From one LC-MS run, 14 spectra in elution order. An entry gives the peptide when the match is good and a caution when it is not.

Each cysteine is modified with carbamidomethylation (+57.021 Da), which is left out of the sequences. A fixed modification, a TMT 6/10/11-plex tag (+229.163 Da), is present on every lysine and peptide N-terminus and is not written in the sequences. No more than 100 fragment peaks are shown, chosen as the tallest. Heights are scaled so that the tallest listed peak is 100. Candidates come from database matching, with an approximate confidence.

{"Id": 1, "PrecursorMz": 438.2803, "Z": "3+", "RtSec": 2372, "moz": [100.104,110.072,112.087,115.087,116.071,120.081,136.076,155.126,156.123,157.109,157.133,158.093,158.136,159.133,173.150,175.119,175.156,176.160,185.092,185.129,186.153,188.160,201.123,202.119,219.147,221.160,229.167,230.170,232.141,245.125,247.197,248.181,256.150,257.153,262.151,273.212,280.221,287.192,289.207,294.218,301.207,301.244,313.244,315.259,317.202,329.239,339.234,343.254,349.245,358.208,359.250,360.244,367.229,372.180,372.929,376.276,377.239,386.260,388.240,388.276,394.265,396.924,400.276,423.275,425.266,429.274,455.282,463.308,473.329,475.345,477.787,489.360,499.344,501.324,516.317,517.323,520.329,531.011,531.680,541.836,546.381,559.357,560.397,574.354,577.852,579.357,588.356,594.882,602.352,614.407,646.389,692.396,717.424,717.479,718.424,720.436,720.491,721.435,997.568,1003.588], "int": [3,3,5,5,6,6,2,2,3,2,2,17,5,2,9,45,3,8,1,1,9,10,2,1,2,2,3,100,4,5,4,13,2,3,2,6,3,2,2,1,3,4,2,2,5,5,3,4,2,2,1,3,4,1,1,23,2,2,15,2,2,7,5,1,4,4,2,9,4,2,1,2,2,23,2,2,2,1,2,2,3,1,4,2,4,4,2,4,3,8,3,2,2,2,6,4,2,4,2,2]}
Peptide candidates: unassigned
Measured neutral mass: 1311.819 Da

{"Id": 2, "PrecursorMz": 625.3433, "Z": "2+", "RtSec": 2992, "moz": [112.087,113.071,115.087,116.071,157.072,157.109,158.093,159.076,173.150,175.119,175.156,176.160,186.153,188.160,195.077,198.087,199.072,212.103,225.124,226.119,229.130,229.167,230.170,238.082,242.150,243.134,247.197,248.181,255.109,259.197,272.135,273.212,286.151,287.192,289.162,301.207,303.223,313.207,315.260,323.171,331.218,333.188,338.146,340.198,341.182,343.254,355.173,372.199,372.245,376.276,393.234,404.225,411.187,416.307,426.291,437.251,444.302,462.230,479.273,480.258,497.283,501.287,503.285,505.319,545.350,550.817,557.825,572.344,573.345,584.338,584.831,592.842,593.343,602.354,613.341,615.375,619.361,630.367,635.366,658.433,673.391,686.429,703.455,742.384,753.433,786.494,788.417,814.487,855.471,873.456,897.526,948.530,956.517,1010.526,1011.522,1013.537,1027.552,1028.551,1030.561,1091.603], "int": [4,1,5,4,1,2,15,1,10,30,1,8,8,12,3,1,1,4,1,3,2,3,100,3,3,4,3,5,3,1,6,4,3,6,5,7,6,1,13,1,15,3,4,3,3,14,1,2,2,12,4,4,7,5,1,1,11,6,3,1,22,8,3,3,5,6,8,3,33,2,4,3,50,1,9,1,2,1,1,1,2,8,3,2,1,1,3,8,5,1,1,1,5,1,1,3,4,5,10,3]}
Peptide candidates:
1. TLELQM(+15.99)NR | 90%
Elemental formula: C49[13C]4H93N14[15N]O17S | Precursor error: +1.7 ppm | Measured neutral mass: 1248.672 Da
Peak annotations: 112.087: imm R-NH3; 157.109: y1-H2O; 158.093: y1-NH3; 175.119: y1; 230.170: intact tag; 272.135: y2-NH3; 289.162: y2; 303.223: a1; 331.218: b1; 372.199: y3-CH4SO; 416.307: a2; 426.291: b2-H2O; 444.302: b2; 545.350: a3; 573.345: b3; 593.343: precursor-CH4SO++; 613.341: y5-CH4SO; 658.433: a4; 686.429: b4; 742.384: y6-CH4SO; 786.494: a5; 814.487: b5; 855.471: y7-CH4SO; 897.526: b6-CH4SO

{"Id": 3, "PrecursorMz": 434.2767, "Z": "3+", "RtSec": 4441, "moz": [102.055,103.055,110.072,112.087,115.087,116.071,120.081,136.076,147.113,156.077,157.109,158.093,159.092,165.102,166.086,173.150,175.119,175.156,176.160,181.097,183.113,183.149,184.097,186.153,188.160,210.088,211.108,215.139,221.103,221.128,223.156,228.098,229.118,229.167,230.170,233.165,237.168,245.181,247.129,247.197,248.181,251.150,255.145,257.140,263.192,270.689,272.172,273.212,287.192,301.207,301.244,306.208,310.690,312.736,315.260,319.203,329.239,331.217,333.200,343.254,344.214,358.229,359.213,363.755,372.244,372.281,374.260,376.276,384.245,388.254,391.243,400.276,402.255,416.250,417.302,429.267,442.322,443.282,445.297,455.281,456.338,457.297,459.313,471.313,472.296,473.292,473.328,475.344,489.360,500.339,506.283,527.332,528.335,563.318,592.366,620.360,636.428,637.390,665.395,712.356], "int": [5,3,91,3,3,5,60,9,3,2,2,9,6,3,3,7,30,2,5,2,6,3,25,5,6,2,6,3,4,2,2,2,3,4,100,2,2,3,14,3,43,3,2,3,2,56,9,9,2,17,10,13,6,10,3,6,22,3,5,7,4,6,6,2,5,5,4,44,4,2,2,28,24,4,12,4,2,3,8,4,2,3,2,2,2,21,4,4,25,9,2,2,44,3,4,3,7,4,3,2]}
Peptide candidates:
1. VAQHFLK | 70%
Measured neutral mass: 1299.808 Da
Peak annotations: 110.072: imm H; 120.081: imm F; 230.170: intact tag; 245.181: y2++; 301.244: a1; 329.239: b1; 333.200: b4++; 372.281: a2; 376.276: y1; 400.276: b2; 489.360: y2; 500.339: a3; 528.335: b3; 636.428: y3; 665.395: b4

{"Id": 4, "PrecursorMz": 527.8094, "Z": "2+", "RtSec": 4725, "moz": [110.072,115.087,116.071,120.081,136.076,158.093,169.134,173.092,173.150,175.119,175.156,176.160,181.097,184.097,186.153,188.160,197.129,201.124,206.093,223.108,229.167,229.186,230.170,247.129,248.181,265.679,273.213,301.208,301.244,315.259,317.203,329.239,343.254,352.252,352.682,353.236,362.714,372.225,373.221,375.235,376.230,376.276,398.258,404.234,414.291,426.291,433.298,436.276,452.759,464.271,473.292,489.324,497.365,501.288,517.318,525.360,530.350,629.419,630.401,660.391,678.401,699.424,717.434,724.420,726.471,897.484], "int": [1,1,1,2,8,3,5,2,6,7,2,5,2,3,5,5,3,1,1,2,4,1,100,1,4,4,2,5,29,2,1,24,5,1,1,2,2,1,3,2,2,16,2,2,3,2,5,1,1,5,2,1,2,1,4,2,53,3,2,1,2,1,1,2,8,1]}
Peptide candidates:
1. SSLLSYR | 70%
Measured neutral mass: 1053.604 Da
Peak annotations: 136.076: imm Y; 158.093: y1-NH3; 175.119: y1; 230.170: intact tag; 317.203: b1; 404.234: b2; 489.324: a3; 517.318: b3; 630.401: b4; 699.424: b5-H2O; 717.434: b5

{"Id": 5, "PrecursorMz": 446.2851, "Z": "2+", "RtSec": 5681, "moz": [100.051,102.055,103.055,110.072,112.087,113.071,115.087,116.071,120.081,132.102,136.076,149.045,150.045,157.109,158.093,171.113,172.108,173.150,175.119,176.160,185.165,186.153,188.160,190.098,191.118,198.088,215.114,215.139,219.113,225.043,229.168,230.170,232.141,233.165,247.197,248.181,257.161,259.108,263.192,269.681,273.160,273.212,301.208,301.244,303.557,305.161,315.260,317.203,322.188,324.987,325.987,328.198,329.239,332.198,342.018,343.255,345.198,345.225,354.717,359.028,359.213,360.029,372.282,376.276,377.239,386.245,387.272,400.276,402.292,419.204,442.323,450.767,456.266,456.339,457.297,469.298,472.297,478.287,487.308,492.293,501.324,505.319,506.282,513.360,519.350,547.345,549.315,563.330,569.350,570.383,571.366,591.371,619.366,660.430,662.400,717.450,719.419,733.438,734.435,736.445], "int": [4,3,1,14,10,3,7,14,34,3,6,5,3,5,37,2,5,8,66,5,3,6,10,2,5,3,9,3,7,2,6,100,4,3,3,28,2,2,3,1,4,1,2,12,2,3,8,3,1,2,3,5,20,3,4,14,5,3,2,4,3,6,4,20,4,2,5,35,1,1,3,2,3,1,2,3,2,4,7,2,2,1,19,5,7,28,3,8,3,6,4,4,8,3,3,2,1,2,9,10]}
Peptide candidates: not identified
Measured neutral mass: 890.556 Da

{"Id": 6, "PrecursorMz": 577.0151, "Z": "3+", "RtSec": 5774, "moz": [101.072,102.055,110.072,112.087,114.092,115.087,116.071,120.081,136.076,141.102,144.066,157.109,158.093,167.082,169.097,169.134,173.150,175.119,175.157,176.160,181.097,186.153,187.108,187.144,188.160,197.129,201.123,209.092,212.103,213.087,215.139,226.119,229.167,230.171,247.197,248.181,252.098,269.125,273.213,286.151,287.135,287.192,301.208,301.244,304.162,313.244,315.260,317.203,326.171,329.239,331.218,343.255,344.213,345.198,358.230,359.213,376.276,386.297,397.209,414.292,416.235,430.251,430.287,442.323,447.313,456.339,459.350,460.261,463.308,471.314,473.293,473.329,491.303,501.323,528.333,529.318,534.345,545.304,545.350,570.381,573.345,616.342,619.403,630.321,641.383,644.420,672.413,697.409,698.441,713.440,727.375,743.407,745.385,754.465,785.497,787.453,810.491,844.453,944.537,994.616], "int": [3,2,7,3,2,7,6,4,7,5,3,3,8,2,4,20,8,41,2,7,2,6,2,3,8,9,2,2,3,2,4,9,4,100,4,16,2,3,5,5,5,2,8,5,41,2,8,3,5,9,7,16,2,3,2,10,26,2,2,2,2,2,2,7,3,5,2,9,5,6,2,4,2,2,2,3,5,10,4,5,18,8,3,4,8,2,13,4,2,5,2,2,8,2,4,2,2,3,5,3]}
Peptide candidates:
1. ETLVLPAKDER | 85%
Elemental formula: C71[13C]8H135N17[15N]2O23 | Precursor error: +2.7 ppm | Measured neutral mass: 1728.023 Da
Peak annotations: 102.055: imm E; 112.087: imm R-NH3; 157.109: y1-H2O; 158.093: y1-NH3; 175.119: y1; 230.171: intact tag; 286.151: y2-H2O; 287.135: y2-NH3; 304.162: y2; 331.218: a1; 359.213: b1; 460.261: b2; 529.318: y7++; 545.350: a3; 573.345: b3; 641.383: internal-PAKD; 644.420: a4; 672.413: b4; 713.440: b9++; 785.497: b5; 944.537: y6

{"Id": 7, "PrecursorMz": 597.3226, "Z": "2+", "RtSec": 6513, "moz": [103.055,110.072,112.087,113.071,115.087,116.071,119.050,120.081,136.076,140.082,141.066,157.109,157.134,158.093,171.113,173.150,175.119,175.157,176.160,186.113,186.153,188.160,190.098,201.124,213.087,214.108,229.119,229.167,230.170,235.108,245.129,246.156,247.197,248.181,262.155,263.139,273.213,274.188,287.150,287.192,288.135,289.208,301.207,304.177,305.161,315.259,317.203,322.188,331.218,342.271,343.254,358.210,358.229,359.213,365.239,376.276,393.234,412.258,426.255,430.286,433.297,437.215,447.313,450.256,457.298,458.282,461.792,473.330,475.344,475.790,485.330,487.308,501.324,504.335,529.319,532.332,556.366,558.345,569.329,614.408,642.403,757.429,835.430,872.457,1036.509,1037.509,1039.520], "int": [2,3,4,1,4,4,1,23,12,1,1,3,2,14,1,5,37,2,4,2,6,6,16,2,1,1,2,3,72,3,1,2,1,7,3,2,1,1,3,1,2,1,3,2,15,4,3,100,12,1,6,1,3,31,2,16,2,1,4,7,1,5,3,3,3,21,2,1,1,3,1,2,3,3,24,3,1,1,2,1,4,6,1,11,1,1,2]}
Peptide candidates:
1. EVAIDDFR | 90%
Elemental formula: C50[13C]4H85N12[15N]O17 | Precursor error: +1.3 ppm | Measured neutral mass: 1192.631 Da
Peak annotations: 112.087: imm R-NH3; 120.081: imm F; 157.109: y1-H2O; 158.093: y1-NH3; 171.113: internal-VA; 175.119: y1; 201.124: internal-ID-CO; 229.119: internal-ID; 230.170: intact tag; 304.177: y2-H2O; 305.161: y2-NH3; 322.188: y2; 331.218: a1; 359.213: b1; 430.286: a2; 437.215: y3; 458.282: b2; 501.324: a3; 529.319: b3; 614.408: a4; 642.403: b4; 757.429: b5; 835.430: y7; 872.457: b6

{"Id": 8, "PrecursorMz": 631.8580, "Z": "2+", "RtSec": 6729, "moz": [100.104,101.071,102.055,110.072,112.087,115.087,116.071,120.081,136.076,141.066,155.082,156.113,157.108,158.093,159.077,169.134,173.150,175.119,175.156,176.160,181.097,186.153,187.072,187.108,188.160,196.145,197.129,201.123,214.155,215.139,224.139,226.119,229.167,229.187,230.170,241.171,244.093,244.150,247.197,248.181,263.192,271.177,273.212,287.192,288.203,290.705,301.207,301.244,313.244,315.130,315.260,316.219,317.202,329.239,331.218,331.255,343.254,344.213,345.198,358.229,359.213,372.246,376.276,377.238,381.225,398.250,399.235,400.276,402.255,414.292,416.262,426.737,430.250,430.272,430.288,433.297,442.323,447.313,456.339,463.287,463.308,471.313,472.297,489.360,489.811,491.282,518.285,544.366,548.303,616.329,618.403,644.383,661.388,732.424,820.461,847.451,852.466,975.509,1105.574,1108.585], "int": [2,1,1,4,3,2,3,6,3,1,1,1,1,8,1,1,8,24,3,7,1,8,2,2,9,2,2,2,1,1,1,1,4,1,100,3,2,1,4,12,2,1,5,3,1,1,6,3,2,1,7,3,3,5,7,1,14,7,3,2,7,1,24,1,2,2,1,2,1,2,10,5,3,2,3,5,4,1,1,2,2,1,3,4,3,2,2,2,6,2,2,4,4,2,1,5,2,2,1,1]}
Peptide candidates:
1. NFGLADQIR | 95%
Elemental formula: C53[13C]4H92N15[15N]O16 | Precursor error: +2.6 ppm | Measured neutral mass: 1261.701 Da
Peak annotations: 101.071: imm Q; 112.087: imm R-NH3; 120.081: imm F; 157.108: y1-H2O; 158.093: y1-NH3; 175.119: y1; 230.170: intact tag; 271.177: y2-NH3; 288.203: y2; 316.219: a1; 344.213: b1; 398.250: y3-H2O; 399.235: y3-NH3; 416.262: y3; 463.287: a2; 491.282: b2; 548.303: b3; 661.388: b4; 732.424: b5; 847.451: b6; 975.509: b7

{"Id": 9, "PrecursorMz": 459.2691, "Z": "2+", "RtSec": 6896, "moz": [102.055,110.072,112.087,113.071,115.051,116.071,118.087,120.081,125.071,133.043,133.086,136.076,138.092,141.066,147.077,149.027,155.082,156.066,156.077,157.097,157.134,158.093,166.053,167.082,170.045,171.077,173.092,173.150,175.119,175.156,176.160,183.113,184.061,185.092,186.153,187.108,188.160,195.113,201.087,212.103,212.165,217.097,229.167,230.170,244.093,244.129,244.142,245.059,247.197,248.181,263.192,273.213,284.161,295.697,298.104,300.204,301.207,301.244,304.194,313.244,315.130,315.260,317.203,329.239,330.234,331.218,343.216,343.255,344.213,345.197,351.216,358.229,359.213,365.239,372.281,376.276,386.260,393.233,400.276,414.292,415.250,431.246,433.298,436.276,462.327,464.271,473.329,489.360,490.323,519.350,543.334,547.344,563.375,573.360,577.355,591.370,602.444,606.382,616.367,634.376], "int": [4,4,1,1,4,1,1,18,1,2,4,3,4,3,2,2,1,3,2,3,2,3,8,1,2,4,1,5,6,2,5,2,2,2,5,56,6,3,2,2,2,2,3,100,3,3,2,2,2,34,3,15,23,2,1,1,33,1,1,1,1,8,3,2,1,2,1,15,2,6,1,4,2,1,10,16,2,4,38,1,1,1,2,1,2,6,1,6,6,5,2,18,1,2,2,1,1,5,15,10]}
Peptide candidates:
1. AVFSPPA | 25%
Measured neutral mass: 916.524 Da
Peak annotations: 120.081: imm F; 187.108: y2; 230.170: intact tag; 273.213: a1; 284.161: y3; 301.207: b1; 372.281: a2; 400.276: b2; 519.350: a3; 547.344: b3; 606.382: a4; 616.367: b4-H2O; 634.376: b4

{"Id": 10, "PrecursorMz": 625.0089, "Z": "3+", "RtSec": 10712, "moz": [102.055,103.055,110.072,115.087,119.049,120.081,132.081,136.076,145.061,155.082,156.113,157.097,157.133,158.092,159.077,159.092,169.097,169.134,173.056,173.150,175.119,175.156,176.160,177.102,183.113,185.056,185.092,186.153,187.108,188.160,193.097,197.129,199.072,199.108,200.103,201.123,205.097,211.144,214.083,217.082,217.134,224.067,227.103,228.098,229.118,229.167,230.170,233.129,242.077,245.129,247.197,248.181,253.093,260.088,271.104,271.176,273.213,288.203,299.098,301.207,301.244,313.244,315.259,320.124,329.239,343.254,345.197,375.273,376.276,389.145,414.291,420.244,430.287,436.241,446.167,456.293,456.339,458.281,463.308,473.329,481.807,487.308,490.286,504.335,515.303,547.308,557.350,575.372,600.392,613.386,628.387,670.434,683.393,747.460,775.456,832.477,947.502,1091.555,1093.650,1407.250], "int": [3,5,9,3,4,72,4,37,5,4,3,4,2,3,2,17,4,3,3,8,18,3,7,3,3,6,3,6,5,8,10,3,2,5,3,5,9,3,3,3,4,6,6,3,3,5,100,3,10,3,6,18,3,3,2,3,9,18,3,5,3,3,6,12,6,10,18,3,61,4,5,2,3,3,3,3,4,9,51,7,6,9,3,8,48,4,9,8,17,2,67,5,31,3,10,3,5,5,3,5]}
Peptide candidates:
1. DLGIFGDSGVGYSK | 99%
Elemental formula: C79[13C]8H135N17[15N]2O26 | Precursor error: +0.7 ppm | Measured neutral mass: 1872.005 Da
Peak annotations: 120.081: imm F; 136.076: imm Y; 145.061: internal-SG; 157.097: internal-GV; 173.056: internal-GD; 177.102: internal-FG-CO; 205.097: internal-FG; 230.170: intact tag; 242.077: internal-GDS-H2O; 260.088: internal-GDS; 320.124: internal-FGD; 345.197: b1; 376.276: y1; 420.244: y6++; 430.287: a2; 458.281: b2; 463.308: y2; 487.308: a3; 515.303: b3; 600.392: a4; 628.387: b4; 683.393: y4; 747.460: a5; 775.456: b5; 832.477: b6; 947.502: b7; 1091.555: b9

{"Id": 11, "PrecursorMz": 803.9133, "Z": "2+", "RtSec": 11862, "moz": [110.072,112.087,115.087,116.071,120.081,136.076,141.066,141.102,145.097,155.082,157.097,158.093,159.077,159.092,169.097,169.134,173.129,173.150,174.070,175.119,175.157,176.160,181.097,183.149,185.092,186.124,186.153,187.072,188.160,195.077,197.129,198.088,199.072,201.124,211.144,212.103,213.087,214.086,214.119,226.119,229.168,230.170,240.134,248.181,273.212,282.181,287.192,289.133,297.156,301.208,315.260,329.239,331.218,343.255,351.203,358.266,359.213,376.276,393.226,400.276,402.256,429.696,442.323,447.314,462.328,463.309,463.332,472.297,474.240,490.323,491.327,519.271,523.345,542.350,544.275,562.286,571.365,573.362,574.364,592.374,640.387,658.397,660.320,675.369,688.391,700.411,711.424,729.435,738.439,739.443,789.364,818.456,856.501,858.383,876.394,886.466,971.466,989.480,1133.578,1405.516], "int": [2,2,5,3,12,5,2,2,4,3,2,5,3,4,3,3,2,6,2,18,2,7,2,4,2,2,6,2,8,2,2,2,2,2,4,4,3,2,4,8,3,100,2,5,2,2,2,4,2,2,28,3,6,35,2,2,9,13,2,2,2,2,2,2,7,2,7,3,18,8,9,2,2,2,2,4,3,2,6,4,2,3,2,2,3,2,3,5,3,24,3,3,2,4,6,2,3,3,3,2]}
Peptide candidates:
1. EDWESIVNVMR | 90%
Elemental formula: C67[13C]4H112N17[15N]O22S | Precursor error: +6.0 ppm | Measured neutral mass: 1605.812 Da
Peak annotations: 112.087: imm R-NH3; 158.093: y1-NH3; 159.092: imm W; 175.119: y1; 230.170: intact tag; 289.133: y2-NH3; 331.218: a1; 359.213: b1; 474.240: b2; 519.271: y4; 660.320: b3; 789.364: b4; 818.456: y7; 858.383: b5-H2O; 876.394: b5; 971.466: b6-H2O; 989.480: b6; 1133.578: y9

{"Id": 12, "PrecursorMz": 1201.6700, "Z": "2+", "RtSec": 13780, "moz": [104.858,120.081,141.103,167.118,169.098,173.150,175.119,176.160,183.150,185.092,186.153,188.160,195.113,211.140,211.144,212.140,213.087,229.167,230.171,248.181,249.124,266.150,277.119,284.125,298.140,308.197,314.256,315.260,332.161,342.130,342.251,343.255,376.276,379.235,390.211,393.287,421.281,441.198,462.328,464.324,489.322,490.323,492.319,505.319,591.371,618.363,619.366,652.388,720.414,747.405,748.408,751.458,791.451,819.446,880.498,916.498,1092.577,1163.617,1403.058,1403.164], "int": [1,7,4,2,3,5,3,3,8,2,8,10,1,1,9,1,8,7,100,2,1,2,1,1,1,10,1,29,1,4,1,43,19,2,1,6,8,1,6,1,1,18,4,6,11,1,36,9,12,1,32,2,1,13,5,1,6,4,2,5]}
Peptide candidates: no peptide assigned
Measured neutral mass: 2401.325 Da

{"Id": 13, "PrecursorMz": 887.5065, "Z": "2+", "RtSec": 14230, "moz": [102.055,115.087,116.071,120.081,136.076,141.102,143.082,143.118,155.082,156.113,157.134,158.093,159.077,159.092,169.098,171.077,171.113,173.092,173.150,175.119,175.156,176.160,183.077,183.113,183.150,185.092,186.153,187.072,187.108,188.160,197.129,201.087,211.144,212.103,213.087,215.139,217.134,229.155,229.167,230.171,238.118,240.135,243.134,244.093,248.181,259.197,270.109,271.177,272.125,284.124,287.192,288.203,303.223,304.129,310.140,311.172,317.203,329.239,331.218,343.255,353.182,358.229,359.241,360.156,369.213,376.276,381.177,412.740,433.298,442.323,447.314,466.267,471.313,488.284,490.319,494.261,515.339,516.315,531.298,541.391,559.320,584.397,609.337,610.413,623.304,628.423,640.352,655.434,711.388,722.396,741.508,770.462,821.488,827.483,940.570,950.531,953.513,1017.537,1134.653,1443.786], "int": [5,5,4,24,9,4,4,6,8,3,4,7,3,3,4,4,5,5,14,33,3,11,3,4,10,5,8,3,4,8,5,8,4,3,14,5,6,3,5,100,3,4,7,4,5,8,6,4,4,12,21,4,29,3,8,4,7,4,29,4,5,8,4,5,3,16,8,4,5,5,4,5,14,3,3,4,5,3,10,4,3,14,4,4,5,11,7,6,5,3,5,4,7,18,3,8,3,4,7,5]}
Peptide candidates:
1. TPPDAIELVSSFLR | 85%
Elemental formula: C78[13C]4H133N18[15N]O24 | Precursor error: +6.1 ppm | Measured neutral mass: 1772.998 Da
Peak annotations: 102.055: imm E; 120.081: imm F; 158.093: y1-NH3; 175.119: y1; 230.171: intact tag; 271.177: y2-NH3; 284.124: internal-PDA; 288.203: y2; 303.223: a1; 310.140: internal-PPD; 331.218: b1; 381.177: internal-PPDA; 494.261: internal-PPDAI; 559.320: y10-NH3++; 609.337: y5; 623.304: internal-PPDAIE; 640.352: b4; 711.388: b5; 722.396: y13++; 821.488: y7; 950.531: y8; 953.513: b7; 1134.653: y10; 1443.786: y13

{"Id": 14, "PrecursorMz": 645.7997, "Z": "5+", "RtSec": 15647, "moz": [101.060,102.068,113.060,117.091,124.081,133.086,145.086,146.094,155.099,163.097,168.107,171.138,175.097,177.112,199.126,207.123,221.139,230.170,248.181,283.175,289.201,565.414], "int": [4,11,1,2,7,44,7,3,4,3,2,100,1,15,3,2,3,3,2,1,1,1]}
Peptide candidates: unassigned
Measured neutral mass: 3223.962 Da

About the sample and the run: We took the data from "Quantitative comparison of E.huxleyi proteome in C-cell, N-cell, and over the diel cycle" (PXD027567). The biological source of the sample is Emiliania huxleyi. The digestion used trypsin. The instrument in this experiment was Q Exactive HF; ions were fragmented by HCD.